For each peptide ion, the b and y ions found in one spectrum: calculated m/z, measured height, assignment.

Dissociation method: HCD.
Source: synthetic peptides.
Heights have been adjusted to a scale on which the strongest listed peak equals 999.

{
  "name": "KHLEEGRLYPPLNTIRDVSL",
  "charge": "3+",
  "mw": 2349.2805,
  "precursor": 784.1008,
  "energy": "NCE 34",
  "ions": [[110.071,587,"imm H"],[132.102,72,"y1"],[219.134,62,"y2"],[266.161,175,"b2"],[379.245,62,"b3"],[425.730,41,"b7++"],[482.272,31,"b8++"],[508.288,21,"b4"],[563.804,72,"b9++"],[564.325,62,"y10++"],[589.330,41,"y5"],[612.330,82,"b10++"],[612.851,299,"y11++"],[660.857,21,"b11++"],[702.414,51,"y6"],[717.399,21,"b12++"],[803.462,41,"y7"],[857.486,227,"y15++"],[917.505,155,"y8"],[922.007,206,"y16++"],[986.529,628,"y17++"],[1017.050,21,"b17++"],[1030.589,72,"y9"],[1043.071,999,"y18++"],[1111.600,247,"y19++"],[1126.600,62,"b9"],[1127.642,206,"y10"],[1224.695,185,"y11"],[1500.842,21,"y13"]]
}

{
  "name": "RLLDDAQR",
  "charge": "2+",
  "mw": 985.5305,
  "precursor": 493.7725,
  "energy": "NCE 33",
  "ions": [[175.119,340,"y1"],[374.215,989,"y3"],[489.242,460,"y4"],[498.303,400,"b4"],[613.330,999,"b5"],[684.367,190,"b6"],[717.353,200,"y6"],[812.426,230,"b7"],[830.437,230,"y7"]]
}

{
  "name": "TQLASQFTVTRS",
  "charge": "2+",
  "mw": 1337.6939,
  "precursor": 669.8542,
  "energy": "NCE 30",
  "ions": [[230.114,999,"b2"],[343.198,190,"b3"],[555.301,20,"y10++"],[996.511,529,"y9"],[1109.595,490,"y10"]]
}

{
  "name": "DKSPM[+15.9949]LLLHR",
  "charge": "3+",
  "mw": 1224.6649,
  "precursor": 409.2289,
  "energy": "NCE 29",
  "ions": [[156.593,40,"y2++"],[175.119,370,"y1"],[213.135,60,"y3++"],[244.129,110,"b2"],[269.677,50,"y4++"],[288.128,170,"b5++"],[312.178,360,"y2"],[326.219,20,"y5++"],[331.161,60,"b3"],[344.670,10,"b6++"],[399.736,50,"y6++"],[425.262,999,"y3"],[428.214,160,"b4"],[448.263,230,"y7++"],[491.779,190,"y8++"],[538.346,490,"y4"],[575.249,230,"b5"],[651.430,350,"y5"],[688.333,170,"b6"],[798.465,50,"y6"],[801.417,10,"b7"]]
}

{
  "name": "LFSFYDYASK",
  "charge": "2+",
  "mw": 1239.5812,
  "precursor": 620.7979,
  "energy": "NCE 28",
  "ions": [[147.113,10,"y1"],[234.145,40,"y2"],[261.160,280,"b2"],[305.182,50,"y3"],[348.192,70,"b3"],[468.245,80,"y4"],[564.256,20,"y9++"],[583.272,80,"y5"],[746.336,220,"y6"],[893.404,160,"y7"],[980.436,999,"y8"],[1127.504,140,"y9"]]
}

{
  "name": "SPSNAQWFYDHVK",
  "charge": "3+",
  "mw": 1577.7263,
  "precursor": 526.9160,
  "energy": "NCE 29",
  "ions": [[147.113,450,"y1"],[185.092,200,"b2"],[246.181,120,"y2"],[272.124,30,"b3"],[331.169,140,"y5++"],[383.240,190,"y3"],[386.167,130,"b4"],[404.703,160,"y6++"],[457.204,180,"b5"],[497.743,110,"y7++"],[585.263,390,"b6"],[597.291,50,"y9++"],[661.330,999,"y5"],[667.283,40,"b11++"],[697.828,320,"y11++"],[746.354,100,"y12++"],[771.342,150,"b7"],[808.399,589,"y6"],[994.478,310,"y7"]]
}

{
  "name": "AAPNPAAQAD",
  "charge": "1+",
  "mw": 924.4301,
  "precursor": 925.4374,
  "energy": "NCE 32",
  "ions": [[134.045,30,"y1"],[240.134,310,"b3"],[333.140,80,"y3"],[354.177,120,"b4"],[404.178,60,"y4"],[451.230,460,"b5"],[475.215,20,"y5"],[522.267,230,"b6"],[572.267,999,"y6"],[593.304,160,"b7"],[686.310,30,"y7"],[721.363,100,"b8"],[783.363,290,"y8"],[792.400,40,"b9"],[854.400,10,"y9"]]
}

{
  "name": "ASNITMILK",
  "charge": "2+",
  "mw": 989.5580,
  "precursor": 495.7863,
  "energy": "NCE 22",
  "ions": [[147.113,170,"y1"],[159.076,370,"b2"],[260.197,120,"y2"],[273.119,280,"b3"],[373.281,50,"y3"],[386.203,190,"b4"],[416.752,230,"y7++"],[460.268,130,"y8++"],[504.321,170,"y4"],[605.369,999,"y5"],[618.292,30,"b6"],[718.453,390,"y6"],[731.376,80,"b7"],[832.496,739,"y7"],[844.460,40,"b8"],[919.528,170,"y8"]]
}

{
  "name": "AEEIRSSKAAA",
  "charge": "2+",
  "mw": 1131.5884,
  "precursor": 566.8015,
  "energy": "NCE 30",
  "ions": [[161.092,240,"y2"],[201.087,350,"b2"],[232.129,60,"y3"],[330.130,80,"b3"],[402.240,120,"y8++"],[451.241,130,"b8++"],[466.762,170,"y9++"],[486.759,999,"b9++"],[522.278,859,"b10++"],[531.283,370,"y10++"],[534.288,90,"y6"],[773.379,130,"b7"],[803.473,80,"y8"],[901.474,280,"b8"],[932.516,80,"y9"],[972.511,140,"b9"]]
}

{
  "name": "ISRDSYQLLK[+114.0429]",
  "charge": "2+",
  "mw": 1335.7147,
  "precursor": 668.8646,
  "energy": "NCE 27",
  "ions": [[201.123,10,"b2"],[261.156,989,"y1"],[374.240,509,"y2"],[425.706,90,"b7++"],[472.251,20,"b4"],[482.248,90,"b8++"],[487.324,140,"y3"],[538.790,10,"b9++"],[559.283,20,"b5"],[615.382,30,"y4"],[722.347,110,"b6"],[778.446,20,"y5"],[850.405,410,"b7"],[963.489,639,"b8"],[1076.573,999,"b9"],[1136.606,10,"y8"],[1223.638,10,"y9"]]
}

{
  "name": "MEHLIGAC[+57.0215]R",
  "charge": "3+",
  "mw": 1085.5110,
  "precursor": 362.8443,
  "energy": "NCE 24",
  "ions": [[175.119,40,"y1"],[203.597,20,"y3++"],[232.108,20,"y4++"],[288.650,20,"y5++"],[335.150,130,"y2"],[398.149,300,"b3"],[406.187,90,"y3"],[413.721,60,"y7++"],[463.208,999,"y4"],[478.243,100,"y8++"],[511.233,160,"b4"],[576.292,200,"y5"],[681.339,10,"b6"],[689.376,130,"y6"]]
}

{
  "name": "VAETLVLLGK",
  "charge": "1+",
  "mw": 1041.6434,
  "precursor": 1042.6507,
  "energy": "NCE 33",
  "ions": [[171.113,40,"b2"],[204.134,160,"y2"],[300.155,170,"b3"],[317.218,240,"y3"],[401.203,210,"b4"],[430.302,559,"y4"],[514.287,999,"b5"],[529.371,320,"y5"],[613.356,659,"b6"],[726.440,460,"b7"],[743.503,90,"y7"],[839.524,80,"b8"],[872.545,60,"y8"]]
}

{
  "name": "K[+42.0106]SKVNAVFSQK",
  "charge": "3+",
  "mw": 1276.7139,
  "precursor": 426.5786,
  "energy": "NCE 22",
  "ions": [[147.113,30,"y1"],[255.140,100,"y4++"],[258.145,40,"b2"],[275.171,30,"y2"],[300.179,30,"b5++"],[304.674,60,"y5++"],[335.698,230,"b6++"],[362.203,140,"y3"],[385.232,120,"b7++"],[386.240,20,"b3"],[458.766,20,"b8++"],[485.308,40,"b4"],[509.272,999,"y4"],[510.795,20,"y9++"],[554.311,110,"y10++"],[599.351,50,"b5"],[608.340,190,"y5"],[670.388,549,"b6"],[679.377,70,"y6"],[769.457,80,"b7"],[793.420,10,"y7"]]
}